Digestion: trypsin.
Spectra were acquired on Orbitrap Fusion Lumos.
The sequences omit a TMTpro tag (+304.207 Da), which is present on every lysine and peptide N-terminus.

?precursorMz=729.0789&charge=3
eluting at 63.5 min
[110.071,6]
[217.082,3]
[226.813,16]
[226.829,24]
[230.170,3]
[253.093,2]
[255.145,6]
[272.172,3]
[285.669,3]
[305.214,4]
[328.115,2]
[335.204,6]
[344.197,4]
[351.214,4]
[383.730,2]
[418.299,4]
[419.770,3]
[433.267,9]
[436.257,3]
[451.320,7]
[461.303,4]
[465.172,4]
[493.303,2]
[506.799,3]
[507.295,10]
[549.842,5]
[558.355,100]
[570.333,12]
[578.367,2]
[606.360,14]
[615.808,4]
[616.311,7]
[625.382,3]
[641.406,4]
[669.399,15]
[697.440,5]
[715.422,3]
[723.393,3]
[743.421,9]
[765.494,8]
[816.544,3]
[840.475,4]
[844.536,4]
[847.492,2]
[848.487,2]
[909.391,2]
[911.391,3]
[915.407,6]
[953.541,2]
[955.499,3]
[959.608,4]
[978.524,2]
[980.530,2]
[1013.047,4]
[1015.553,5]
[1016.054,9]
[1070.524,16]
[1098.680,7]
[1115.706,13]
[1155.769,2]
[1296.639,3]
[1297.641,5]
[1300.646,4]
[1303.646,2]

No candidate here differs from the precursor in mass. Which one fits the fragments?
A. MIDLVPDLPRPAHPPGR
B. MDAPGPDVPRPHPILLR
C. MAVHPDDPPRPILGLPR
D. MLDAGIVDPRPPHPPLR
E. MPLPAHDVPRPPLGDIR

Option C: MAVHPDDPPRPILGLPR.

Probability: 0.99
Ion assignments:
y10(2+): 558.36
b7: 1070.52
b3: 606.36
y10: 1115.71
b2: 507.30
b4: 743.42
y7: 765.49
y10-NH3: 1098.68
imm H: 110.07
y2-NH3: 255.15
y10-NH3(2+): 549.84
b5: 840.48
int HPDD: 465.17
tag ion: 305.21
y8(2+): 461.30
int PPR: 351.21
a4: 715.42
b1: 436.26
b6: 955.50
y2: 272.17
a3: 578.37
int PDD: 328.12